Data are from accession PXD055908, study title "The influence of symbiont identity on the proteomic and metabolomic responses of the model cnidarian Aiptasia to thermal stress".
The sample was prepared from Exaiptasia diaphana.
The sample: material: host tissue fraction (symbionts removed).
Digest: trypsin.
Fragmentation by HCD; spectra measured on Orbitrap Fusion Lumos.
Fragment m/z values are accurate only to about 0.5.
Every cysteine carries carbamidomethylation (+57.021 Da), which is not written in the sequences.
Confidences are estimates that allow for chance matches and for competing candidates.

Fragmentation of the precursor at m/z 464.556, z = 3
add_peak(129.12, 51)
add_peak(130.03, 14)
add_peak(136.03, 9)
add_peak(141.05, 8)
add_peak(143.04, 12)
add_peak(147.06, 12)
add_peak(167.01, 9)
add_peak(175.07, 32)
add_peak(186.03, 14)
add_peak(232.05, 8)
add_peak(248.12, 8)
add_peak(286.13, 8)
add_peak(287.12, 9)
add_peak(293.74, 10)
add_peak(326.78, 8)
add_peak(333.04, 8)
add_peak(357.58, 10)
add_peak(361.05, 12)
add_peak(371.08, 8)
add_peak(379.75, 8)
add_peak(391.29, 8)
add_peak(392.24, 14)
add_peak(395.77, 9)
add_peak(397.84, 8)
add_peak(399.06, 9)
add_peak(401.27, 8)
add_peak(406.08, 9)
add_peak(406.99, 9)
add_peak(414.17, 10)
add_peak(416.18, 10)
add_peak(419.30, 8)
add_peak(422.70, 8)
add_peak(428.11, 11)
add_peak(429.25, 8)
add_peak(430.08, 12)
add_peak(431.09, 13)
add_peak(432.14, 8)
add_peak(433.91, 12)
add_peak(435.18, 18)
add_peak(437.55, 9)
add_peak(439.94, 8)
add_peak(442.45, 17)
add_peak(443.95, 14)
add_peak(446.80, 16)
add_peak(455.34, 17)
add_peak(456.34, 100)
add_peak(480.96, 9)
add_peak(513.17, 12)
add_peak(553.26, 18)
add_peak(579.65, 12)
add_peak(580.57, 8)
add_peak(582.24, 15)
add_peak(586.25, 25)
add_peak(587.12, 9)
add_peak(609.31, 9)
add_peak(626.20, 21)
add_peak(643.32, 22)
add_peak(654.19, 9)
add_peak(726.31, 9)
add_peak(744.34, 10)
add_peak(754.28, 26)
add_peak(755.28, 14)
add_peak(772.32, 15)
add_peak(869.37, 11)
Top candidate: TGQCACKPGVTGR, 0.99
Calculated mass: 1390.6446 Da
Share of listed intensity explained: 20%
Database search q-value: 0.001
Neutral mass: 1390.646 Da
Residues whose order the peaks leave open: T1-Q3, C4-C6, P8-G9
Peak annotations: b2-H2O at 141.05 | y1 at 175.07 | y2 at 232.05 | b3 at 287.12 | y6²⁺ at 293.74 | y3 at 333.04 | y7²⁺ at 357.58 | y4-H2O at 414.17 | b4-NH3 at 430.08 | b9²⁺ at 480.96 | y10²⁺ at 553.26 | y6 at 586.25 | y6 iso1 at 587.12 | b12²⁺ at 609.31